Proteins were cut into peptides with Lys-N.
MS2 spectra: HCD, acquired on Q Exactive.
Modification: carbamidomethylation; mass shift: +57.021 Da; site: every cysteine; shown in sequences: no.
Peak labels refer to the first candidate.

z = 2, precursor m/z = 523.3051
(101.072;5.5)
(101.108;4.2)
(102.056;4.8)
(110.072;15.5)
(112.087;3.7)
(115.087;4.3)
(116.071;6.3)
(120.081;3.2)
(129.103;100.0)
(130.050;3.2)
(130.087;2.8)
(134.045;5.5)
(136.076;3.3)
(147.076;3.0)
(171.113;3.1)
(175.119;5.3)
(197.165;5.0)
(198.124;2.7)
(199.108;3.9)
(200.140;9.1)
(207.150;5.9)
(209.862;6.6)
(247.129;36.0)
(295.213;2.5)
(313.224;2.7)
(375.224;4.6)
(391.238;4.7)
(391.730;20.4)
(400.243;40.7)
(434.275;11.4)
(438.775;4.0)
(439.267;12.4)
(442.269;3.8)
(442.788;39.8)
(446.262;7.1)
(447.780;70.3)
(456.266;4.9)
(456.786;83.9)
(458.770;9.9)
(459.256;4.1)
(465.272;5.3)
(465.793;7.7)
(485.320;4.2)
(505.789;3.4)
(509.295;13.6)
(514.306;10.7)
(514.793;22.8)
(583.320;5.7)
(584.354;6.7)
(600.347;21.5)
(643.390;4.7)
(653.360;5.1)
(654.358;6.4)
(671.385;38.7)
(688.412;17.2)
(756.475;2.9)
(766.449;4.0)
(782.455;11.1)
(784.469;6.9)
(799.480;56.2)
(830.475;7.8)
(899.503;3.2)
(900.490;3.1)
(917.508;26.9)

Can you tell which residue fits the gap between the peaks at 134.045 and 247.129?
Taking the difference yields 113.084, in agreement with leucine or isoleucine (L/I), residue mass 113.084.

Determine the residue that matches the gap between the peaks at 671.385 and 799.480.
The residue mass of lysine (K) is 128.095, which matches the gap of 128.095.

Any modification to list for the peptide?
None to report.

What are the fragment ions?
101.11 a1; 112.09 R-NH3 immonium; 134.05 y1; 198.12 b2-H2O; 199.11 b2-NH3; 200.14 AK internal; 247.13 y2; 313.22 AKL internal; 375.22 y3; 391.24 b7-H2O^2+; 391.73 b7-NH3^2+; 400.24 b7^2+; 446.26 y4; 447.78 b8-H2O^2+; 456.79 b8^2+; 459.26 y8^2+; 485.32 b4; 514.79 precursor-NH3^2+; 583.32 b5-NH3; 600.35 b5; 643.39 a6; 654.36 b6-NH3; 671.39 b6; 782.46 b7-NH3; 799.48 b7; 830.48 y7; 899.50 y8-H2O; 917.51 y8

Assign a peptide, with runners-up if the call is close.
KSLRDAKLD [firm, 99%]

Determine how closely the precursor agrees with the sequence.
The computed m/z is 523.3037; the error is therefore +2.8 ppm.

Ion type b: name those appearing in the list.
b4, b5, b6, b7 and b8.

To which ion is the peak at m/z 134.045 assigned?
At m/z 134.045: y1, corresponding to the last residue (D), charge 1+.

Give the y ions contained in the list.
y1, y2, y3, y4, y7 and y8.